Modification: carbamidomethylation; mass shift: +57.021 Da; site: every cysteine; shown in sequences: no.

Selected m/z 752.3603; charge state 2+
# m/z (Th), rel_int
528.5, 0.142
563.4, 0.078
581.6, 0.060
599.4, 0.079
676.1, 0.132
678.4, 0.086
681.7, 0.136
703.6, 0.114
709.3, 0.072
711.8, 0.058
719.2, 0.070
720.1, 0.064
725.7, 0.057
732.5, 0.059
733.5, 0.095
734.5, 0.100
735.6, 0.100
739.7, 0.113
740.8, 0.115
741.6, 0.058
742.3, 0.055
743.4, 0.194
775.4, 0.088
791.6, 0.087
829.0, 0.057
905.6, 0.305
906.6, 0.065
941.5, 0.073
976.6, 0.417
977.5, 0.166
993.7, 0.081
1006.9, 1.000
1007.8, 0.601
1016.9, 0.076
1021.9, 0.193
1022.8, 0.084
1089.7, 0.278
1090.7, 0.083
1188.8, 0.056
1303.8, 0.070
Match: SLDVLANDLDADDK
P(correct): 99%
Mods: none
Formula: C62H102N16O27
Calculated mass: 1502.7100 Da
Mass error: -2.6 ppm
Explained intensity: 38%
Cleavages seen: 8 of 13
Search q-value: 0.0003
Order not fixed by the main ion series: D8-L9, D10-K14
Annotated peaks:
| m/z | ion |
|---|---|
| 528.5 | b5 |
| 563.4 | y5 |
| 581.6 | b6-H2O |
| 599.4 | b6 |
| 709.3 | y13++ |
| 743.4 | precursor-H2O++ |
| 791.6 | y7 |
| 905.6 | y8 |
| 906.6 | y8 13C |
| 941.5 | b9 |
| 976.6 | y9 |
| 977.5 | y9 13C |
| 1089.7 | y10 |
| 1090.7 | y10 13C |
| 1188.8 | y11 |
| 1303.8 | y12 |

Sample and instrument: The sample was obtained from Selaginella moellendorffii. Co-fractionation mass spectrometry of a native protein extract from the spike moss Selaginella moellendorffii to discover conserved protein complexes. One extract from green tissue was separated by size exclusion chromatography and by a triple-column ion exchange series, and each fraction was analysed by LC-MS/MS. Sample details: run type: fraction series; material: green tissue; extract: native protein extract, size exclusion chromatography; fraction: SEC fraction 30. Digest: trypsin. Instrument | Orbitrap Fusion Lumos. Fragments were measured at unit resolution, so match them within 0.5 m/z.